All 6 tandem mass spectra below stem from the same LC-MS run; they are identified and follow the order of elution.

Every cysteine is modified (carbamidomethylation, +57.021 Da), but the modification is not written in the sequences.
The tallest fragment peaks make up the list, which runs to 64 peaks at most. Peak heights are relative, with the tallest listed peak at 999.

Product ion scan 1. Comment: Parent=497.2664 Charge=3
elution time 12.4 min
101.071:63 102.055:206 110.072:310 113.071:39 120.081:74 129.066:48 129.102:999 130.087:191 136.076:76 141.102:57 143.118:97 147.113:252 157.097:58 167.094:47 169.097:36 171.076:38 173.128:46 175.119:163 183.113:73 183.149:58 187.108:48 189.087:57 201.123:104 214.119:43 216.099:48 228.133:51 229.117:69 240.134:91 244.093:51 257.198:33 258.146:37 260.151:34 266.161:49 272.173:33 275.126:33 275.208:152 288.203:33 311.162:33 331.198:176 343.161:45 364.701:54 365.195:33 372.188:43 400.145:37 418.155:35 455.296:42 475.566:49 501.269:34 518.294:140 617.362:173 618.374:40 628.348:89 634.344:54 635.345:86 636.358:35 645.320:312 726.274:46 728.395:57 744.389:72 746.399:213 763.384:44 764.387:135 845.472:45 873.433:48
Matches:
#1 KVGGTSDVEVNEKK (0.90)
Chemical formula: C62H108N18O24; Matched intensity: 53%; Precursor neutral mass: 1488.777 Da; Order not shown by the fragments: K1-D7, N11-E12
Assignments: y1-H2O 129.102, b7 645.320, y1 147.113, y6 746.399, immonium E 102.055, y1-NH3 130.087, y5 617.362, y2 275.208, y4 518.294, b8 744.389, y6-H2O 728.395, y6-H2O(2+) 364.701, b9 873.433, int. GGT 216.099, int. EVN 343.161, y7 845.472, int. VGG 214.119, int. NEK 372.188, y4-NH3 501.269, a3 257.198, y6-NH3(2+) 365.195

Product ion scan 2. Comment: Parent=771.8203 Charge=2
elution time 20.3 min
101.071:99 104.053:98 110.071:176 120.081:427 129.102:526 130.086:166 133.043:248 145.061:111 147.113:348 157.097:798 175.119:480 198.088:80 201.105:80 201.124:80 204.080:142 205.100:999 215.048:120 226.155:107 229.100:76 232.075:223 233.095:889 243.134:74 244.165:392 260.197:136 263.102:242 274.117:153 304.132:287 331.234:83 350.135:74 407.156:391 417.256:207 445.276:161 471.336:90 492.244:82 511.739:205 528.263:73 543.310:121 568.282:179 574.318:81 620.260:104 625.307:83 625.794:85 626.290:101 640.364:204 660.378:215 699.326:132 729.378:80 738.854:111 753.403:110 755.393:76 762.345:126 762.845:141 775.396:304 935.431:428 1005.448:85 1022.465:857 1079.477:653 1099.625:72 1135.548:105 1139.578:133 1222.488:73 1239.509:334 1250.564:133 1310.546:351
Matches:
#1 TMACGSCSNENALK (0.99)
Chemical formula: C58H99N19O24S3; Matched intensity: 53%; Precursor neutral mass: 1541.626 Da; Order not shown by the fragments: T1-M2, S8-N9
Assignments: a2 205.100, b2 233.095, y9 1022.465, y10 1079.477, y1-H2O 129.102, y8 935.431, y12 1310.546, y1 147.113, y11 1239.509, y7 775.396, b3 304.132, immonium C(cam) 133.043, int. AC 232.075, y1-NH3 130.086, y4 445.276, int. AC-CO 204.080, y2 260.197, int. GS 145.061, y11(2+) 620.260, immonium M 104.053, y3 331.234, y5 574.318, y11-NH3 1222.488

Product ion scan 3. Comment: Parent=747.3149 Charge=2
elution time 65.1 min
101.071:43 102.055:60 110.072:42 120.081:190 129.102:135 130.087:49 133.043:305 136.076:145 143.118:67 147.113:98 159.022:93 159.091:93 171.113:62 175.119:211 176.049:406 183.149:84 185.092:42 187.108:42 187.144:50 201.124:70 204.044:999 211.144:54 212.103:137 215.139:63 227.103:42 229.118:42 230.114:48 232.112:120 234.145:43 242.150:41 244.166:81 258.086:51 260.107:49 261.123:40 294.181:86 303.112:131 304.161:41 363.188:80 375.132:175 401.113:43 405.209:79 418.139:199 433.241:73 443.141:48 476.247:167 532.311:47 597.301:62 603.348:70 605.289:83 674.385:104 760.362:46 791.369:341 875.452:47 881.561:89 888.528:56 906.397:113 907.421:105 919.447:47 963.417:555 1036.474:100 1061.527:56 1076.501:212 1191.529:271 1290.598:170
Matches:
#1 [+43.0058]-CVDLGDWEATER (0.90)
Chemical formula: C61H92N18O24S; Matched intensity: 60%; Precursor neutral mass: 1492.615 Da; Order not shown by the fragments: none
Assignments: b1 204.044, y8 963.417, a1 176.049, y6 791.369, immonium C(cam) 133.043, y10 1191.529, y9 1076.501, y1 175.119, b3 418.139, y11 1290.598, y4 476.247, b2 303.112, y7 906.397, immonium W 159.091, y5 605.289, y3 405.209, int. DL-CO 201.124, int. LG-CO 143.118, int. LG 171.113, immonium E 102.055, int. DL 229.118, y2 304.161

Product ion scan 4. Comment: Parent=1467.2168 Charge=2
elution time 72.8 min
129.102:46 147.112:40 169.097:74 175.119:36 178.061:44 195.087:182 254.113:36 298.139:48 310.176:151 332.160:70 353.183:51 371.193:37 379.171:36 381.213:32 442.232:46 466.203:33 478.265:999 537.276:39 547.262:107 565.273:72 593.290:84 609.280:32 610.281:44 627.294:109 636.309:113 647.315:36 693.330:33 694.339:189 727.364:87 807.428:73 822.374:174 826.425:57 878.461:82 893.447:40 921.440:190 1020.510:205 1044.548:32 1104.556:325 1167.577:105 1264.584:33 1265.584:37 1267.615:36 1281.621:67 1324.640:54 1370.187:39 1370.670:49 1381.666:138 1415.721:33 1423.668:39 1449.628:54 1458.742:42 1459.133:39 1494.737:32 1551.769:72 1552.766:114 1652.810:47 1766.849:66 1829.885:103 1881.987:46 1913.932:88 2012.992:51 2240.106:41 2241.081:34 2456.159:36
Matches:
#1 GHPSSVAGEVVFNTGLGGYPEAITDPAYK (0.99)
Chemical formula: C132H197N33O43; Matched intensity: 86%; Precursor neutral mass: 2932.419 Da; Order not shown by the fragments: G1-H2, P3-S4, P20-E21
Assignments: y4 478.265, y10 1104.556, b11 1020.510, b10 921.440, y6 694.339, b2 195.087, b9 822.374, y2 310.176, y13 1381.666, b16 1552.766, b7 636.309, int. PEAITD 627.294, b6-H2O 547.262, b12 1167.577, b19 1829.885, y18 1913.932, y5 593.290, y8 878.461, int. PA 169.097, y7 807.428, y15 1551.769, b6 565.273, int. PAY 332.160, b13 1281.621, y17 1766.849, y12 1324.640, y19 2012.992, int. PEA 298.139, y16 1652.810, int. PSSVA 442.232, y1-H2O 129.102, b23 2240.106, y1 147.112, a10 893.447, y27(2+) 1370.187, a6 537.276, int. PSSV 371.193, b13-NH3+i 1265.584, y11 1267.615, b4 379.171, b25 2456.159, b5 466.203, b13-NH3 1264.584, b8 693.330, y14 1494.737, y3 381.213

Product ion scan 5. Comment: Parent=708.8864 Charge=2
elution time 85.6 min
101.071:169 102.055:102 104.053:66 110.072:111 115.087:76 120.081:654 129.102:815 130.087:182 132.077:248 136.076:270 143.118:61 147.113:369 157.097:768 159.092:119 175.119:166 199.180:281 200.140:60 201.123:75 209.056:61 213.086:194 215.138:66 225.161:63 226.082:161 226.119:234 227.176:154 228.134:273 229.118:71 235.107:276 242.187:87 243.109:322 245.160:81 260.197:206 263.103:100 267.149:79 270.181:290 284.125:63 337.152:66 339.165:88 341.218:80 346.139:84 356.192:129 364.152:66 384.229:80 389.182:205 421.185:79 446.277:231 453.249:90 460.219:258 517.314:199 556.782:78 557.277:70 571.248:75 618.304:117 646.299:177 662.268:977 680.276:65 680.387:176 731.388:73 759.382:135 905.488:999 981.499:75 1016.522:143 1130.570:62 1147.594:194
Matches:
#1 [+43.0058]-LINQPQYAWLK (0.99)
Chemical formula: C67H101N17O17; Matched intensity: 60%; Precursor neutral mass: 1415.758 Da; Order not shown by the fragments: P5-Y7
Assignments: y7 905.488, a1 129.102, b1 157.097, y1 147.113, int. NQ 243.109, b2 270.181, int. YA 235.107, int. IN 228.134, immonium Y 136.076, int. PQYA 460.219, int. QP 226.119, y3 446.277, y2 260.197, int. PQY 389.182, y4 517.314, y9 1147.594, y1-NH3 130.087, int. PQYAW 646.299, immonium Q 101.071, y8-NH3 1016.522, int. PQYAWL 759.382, int. INQ 356.192, immonium W 159.092, y7(2+) 453.249, a2 242.187, b3 384.229, int. YAW 421.185, y9-NH3 1130.570, int. IN-CO 200.140

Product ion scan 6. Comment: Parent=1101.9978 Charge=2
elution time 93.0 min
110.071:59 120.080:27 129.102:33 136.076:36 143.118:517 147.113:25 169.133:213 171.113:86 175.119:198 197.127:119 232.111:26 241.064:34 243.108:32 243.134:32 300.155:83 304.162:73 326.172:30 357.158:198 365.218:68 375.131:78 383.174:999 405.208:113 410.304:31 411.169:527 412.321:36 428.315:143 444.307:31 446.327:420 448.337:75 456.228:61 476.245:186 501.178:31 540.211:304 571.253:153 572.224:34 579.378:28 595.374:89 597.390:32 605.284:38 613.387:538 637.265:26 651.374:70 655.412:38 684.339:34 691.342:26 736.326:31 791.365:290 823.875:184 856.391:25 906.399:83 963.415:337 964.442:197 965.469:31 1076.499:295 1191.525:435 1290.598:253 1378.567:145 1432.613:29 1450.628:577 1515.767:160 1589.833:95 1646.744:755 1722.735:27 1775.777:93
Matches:
#1 CPGIEPVCVDLGDWEATER (0.99)
Chemical formula: C93H143N25O33S2; Matched intensity: 57%; Precursor neutral mass: 2201.981 Da; Order not shown by the fragments: C1-I4, P6-V7
Assignments: y14 1646.744, y12 1450.628, int. GI-CO 143.118, y10 1191.525, y8 963.415, y9 1076.499, y6 791.365, y11 1290.598, int. PV-CO 169.133, y1 175.119, int. PVC 357.158, y17-H2O(2+) 964.442, y4 476.245, y14(2+) 823.875, int. PVCVD 571.253, int. PV 197.127, y3 405.208, y15 1775.777, int. GI 171.113, int. GIE 300.155, y7 906.399, int. CVD 375.131, y2 304.162, int. PVCV 456.228, y5 605.284, int. PVCVDL 684.339, int. IE 243.134, int. EPV 326.172, y12-H2O 1432.613

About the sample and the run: Taxon: Homo sapiens. Recorded for this sample: material: liver tissue; method: LC-MS/MS, Q Exactive HF. Fragmentation technique: HCD.